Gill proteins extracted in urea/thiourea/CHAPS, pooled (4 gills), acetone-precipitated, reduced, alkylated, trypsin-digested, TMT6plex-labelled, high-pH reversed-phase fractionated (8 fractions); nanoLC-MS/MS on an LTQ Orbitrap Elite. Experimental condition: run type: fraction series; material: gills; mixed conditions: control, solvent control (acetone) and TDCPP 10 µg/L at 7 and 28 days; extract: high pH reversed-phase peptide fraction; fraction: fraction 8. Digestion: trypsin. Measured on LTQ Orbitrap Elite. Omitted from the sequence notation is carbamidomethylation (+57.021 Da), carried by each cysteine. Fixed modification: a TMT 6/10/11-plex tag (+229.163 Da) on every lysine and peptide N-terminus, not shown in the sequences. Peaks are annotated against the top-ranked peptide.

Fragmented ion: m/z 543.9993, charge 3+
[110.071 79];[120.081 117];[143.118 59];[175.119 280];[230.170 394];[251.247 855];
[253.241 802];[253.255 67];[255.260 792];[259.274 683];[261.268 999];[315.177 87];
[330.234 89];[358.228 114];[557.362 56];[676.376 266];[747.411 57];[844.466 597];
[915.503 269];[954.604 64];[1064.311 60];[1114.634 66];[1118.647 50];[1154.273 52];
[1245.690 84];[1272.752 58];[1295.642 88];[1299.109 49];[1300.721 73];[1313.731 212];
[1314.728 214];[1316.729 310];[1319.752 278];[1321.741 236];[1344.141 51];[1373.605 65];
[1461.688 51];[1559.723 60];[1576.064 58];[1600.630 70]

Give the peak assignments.
y8: 844.466
cleaved tag: 230.170
y1: 175.119
y9: 915.503
y6: 676.376
imm. F: 120.081
b1: 358.228
a1: 330.234
b5: 954.604
y10: 1272.752
y7: 747.411

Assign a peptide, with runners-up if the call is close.
QKAPAPSFGIR
Estimated confidence: 0.99

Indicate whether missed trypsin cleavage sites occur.
1 left uncut: after K2.

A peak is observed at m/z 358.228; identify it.
For m/z 358.228, the assignment is b1: the first residue (Q), charge 1+.

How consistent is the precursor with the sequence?
With a calculated m/z of 543.9995, the error comes to -0.5 ppm.